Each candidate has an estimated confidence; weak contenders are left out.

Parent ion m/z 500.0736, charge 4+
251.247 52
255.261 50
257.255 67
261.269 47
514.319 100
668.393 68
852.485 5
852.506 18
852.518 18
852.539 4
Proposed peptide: (tmt)-GLNPGLAIGEIK(tmt)K(tmt)
Confidence: 0.90
Modifications: a TMT 6/10/11-plex tag on the N-terminus, a TMT 6/10/11-plex tag on K12 and a TMT 6/10/11-plex tag on K13; Share of listed intensity explained: 43%; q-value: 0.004; Taxon: Mytilus galloprovincialis; Observed mass: 1996.265 Da
Peak identities: 514.32 -> b3; 668.39 -> b5; 852.52 -> b7

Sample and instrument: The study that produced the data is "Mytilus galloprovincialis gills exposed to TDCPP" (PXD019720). Sample organism: Mytilus galloprovincialis. The sample: run type: fraction series; material: gills; mixed conditions: control, solvent control (acetone) and TDCPP 10 µg/L at 7 and 28 days; extract: high pH reversed-phase peptide fraction; fraction: fraction 7. The peptides come from proteins digested with trypsin. Spectra were acquired on LTQ Orbitrap Elite.